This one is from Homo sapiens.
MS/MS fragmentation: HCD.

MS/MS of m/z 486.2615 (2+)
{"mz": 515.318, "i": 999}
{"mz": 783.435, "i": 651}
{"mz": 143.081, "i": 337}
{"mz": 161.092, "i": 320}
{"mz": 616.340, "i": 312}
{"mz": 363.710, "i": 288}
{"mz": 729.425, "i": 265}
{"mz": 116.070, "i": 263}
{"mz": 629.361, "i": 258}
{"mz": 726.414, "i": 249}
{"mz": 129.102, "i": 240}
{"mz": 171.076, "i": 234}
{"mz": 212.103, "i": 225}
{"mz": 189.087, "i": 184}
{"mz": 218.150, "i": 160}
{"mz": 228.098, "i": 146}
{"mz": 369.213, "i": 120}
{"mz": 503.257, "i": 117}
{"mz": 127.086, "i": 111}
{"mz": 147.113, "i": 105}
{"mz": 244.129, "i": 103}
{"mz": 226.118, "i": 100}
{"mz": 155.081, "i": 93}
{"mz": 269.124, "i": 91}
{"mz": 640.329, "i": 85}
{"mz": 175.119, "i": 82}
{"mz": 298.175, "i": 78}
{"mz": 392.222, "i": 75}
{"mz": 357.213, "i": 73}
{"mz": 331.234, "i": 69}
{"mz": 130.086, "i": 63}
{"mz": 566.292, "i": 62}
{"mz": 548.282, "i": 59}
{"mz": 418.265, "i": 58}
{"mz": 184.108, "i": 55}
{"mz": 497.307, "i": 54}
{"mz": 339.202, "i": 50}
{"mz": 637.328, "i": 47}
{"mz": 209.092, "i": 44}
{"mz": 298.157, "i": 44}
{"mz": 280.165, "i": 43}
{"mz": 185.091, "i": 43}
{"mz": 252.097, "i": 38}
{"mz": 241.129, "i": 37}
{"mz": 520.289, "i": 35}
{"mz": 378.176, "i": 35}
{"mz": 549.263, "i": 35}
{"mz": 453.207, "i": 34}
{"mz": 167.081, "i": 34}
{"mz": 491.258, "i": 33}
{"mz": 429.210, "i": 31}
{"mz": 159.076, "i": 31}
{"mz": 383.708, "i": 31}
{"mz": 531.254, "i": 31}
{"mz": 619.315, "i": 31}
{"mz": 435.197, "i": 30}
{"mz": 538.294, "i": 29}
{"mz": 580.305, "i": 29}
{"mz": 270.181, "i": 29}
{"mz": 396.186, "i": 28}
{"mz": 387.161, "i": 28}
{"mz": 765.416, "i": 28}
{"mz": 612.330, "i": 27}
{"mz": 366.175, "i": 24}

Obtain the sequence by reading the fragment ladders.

The neutral mass calculated from the precursor m/z 486.2615 and charge 2+ is 970.508 Da.

Stepping through the y ions from the C-terminus, beginning from water plus a proton (19.018):
y1 147.113: +128.095 = K
y2 218.150: +71.037 = A
y3 331.234: +113.084 = L/I
y4 418.265: +87.031 = S
y5 515.318: +97.053 = P
y6 629.361: +114.043 = N
y7 726.414: +97.053 = P
y8 783.435: +57.021 = G
Mass difference, last y ion to MH+: 188.08 = a gap that could be G + M, or S + T

What the steps support is (188.08 Da)GPNPSLAK; they leave the rest open. L = Leu or Ile.

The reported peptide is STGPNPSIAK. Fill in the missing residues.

188.08 Da is ST, whose residues add up to 188.080.
The peptide's calculated mass is 970.508 Da.

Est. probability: 99%
Peak identities: 147.113 (y1) | 218.150 (y2) | 331.234 (y3) | 418.265 (y4) | 515.318 (y5) | 629.361 (y6) | 726.414 (y7) | 363.710 (y7++) | 783.435 (y8) | 392.222 (y8++) | 189.087 (b2) | 129.102 (y1-H2O) | 130.086 (y1-NH3) | 497.307 (y5-H2O) | 612.330 (y6-NH3) | 383.708 (y8-NH3++) | 171.076 (b2-H2O) | 228.098 (b3-H2O) | 161.092 (a2) | 127.086 (int GP-CO) | 155.081 (int GP) | 159.076 (int TG) | 167.081 (int PS-H2O) | 184.108 (int PN-CO) | 185.091 (int PS) | 212.103 (int PN) | 269.124 (int GPN) | 280.165 (int PSI-H2O) | 298.175 (int PSI) | 366.175 (int GPNP) | 369.213 (int PSIA) | 396.186 (int PNPS) | 580.305 (int PNPSIA)